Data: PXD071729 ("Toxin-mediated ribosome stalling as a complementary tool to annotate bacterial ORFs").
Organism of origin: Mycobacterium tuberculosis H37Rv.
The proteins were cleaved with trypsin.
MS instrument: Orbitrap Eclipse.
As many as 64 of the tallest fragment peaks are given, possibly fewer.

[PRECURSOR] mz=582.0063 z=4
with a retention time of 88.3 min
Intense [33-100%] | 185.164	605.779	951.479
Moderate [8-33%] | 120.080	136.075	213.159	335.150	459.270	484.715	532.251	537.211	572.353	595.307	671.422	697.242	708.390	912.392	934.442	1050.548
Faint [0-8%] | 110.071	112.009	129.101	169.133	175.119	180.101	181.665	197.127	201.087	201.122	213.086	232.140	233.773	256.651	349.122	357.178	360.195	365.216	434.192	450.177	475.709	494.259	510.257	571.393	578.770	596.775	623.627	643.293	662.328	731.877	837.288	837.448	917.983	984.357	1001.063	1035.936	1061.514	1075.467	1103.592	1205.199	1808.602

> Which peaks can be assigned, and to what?
175.119 [y1 +R], 335.150 [y2 +C[+57.0215]], 450.177 [y3 +D], 537.211 [y4 +S], 697.242 [y5 +C[+57.0215]], 349.122 [y5^2], 434.192 [b8^2], 484.715 [b9^2 +T], 605.779 [b11^2 +IE], 475.709 [b9-H2O^2], 532.251 [b10-H2O^2], 596.775 [b11-H2O^2], 110.071 [H immonium], 120.080 [F immonium]

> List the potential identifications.
HGFSDVSHTIEIFGTC[+57.0215]SDC[+57.0215]R [99%]
Probable co-eluting peptide: EAIDVDPDGYVLVQGR (3+, m/z 582.63): 201.087 [b2], 232.140 [y2], 459.270 [y4], 572.353 [y5], 643.293 [b6], 671.422 [y6], 912.392 [b9], 1103.592 [y10]